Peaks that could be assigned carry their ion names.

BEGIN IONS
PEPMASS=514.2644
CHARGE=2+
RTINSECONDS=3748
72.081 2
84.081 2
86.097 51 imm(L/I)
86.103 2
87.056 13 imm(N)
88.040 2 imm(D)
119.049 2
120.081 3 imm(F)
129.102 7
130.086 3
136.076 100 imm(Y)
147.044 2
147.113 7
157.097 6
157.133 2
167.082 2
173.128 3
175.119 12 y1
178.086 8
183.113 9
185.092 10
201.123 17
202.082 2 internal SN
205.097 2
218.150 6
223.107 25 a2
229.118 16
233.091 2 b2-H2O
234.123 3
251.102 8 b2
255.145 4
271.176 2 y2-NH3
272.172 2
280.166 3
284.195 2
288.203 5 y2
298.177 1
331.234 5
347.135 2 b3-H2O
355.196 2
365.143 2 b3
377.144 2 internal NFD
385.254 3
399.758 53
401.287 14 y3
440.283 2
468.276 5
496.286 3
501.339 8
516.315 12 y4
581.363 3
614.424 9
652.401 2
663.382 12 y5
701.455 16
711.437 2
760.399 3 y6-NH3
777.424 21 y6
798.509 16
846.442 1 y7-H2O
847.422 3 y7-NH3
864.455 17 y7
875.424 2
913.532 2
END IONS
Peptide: YSNFDILR
Confidence in the match: 0.99
Calculated monoisotopic mass: 1026.5134 Da
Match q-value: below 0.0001
Taxon: Bos taurus
Precursor neutral mass: 1026.514 Da
Stretches of unproven order: none
Further peaks fit a co-eluting peptide: IDPSLGIIAK [z=2] - 147.113 -> y1, 218.150 -> y2, 229.118 -> b2, 331.234 -> y3, 501.339 -> y5, 614.424 -> y6, 701.455 -> y7, 798.509 -> y8, 913.532 -> y9

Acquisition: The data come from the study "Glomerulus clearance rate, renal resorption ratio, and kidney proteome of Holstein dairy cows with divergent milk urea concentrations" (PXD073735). The biological material was derived from Bos taurus. Recorded for this sample: strain: German Holstein; material: kidney cortex and medulla; medium: total mixed ration, 15% crude protein. Protease for the digest: trypsin. Instrument | Q Exactive HF.